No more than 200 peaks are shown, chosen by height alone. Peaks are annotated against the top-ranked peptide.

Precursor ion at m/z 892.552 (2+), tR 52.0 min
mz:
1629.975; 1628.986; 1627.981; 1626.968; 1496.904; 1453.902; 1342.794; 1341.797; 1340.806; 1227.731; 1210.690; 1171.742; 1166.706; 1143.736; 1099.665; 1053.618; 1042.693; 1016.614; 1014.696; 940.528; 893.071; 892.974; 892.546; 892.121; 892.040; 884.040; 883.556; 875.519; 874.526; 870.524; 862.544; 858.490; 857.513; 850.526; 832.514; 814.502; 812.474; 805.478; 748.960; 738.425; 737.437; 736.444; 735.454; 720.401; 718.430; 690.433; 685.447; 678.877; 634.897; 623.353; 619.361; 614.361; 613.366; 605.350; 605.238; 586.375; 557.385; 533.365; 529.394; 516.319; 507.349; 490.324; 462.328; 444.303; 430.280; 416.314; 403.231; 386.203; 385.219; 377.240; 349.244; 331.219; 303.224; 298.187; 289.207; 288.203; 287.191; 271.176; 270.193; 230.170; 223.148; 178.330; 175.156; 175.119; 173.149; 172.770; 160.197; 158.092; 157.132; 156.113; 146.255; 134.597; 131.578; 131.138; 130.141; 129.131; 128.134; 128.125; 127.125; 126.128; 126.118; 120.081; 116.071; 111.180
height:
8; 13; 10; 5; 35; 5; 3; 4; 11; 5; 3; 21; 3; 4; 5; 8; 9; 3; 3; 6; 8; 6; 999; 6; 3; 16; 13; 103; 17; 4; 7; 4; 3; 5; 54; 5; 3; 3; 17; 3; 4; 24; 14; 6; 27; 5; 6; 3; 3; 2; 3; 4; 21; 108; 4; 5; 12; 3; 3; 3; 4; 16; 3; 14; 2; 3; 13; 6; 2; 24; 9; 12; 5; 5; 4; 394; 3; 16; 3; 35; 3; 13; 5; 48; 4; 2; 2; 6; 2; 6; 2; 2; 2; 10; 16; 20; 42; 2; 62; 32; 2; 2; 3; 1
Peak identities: 175.119 y1; 288.203 y2; 403.231 y3; 516.319 y4; 613.366 y5; 1099.665 y7; 1227.731 y8; 614.361 y8++; 1340.806 y9; 1453.902 y10; 331.219 b1; 444.303 b2; 557.385 b3; 685.447 b4; 1042.693 b5; 1171.742 b6; 586.375 b6++; 634.897 b7++; 1496.904 b9; 748.960 b9++; 158.092 y1-NH3; 270.193 y2-H2O; 271.176 y2-NH3; 385.219 y3-H2O; 386.203 y3-NH3; 298.187 y5-H2O++; 1210.690 y8-NH3; 303.224 a1; 416.314 a2; 529.394 a3; 883.556 prec-H2O++; 884.040 prec-NH3++; 230.170 whole tag; 126.118 reporter; 126.128 reporter; 127.125 reporter; 128.125 reporter; 128.134 reporter; 129.131 reporter; 130.141 reporter; 131.138 reporter; 289.207 y2 isotope
Putative IDs: {"[TMT6plex]-TIIQK[TMT6plex]EPIDLR": "99%"}
Mods: a TMT 6/10/11-plex tag on the N-terminus and a TMT 6/10/11-plex tag on K5
Theoretical neutral mass: 1783.0973 Da
Share of listed intensity explained: 37%
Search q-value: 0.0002

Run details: Taxon: Homo sapiens. Experimental condition: material: cultured cells. Cleavage enzyme: trypsin. These are HCD spectra acquired on Orbitrap Fusion Lumos.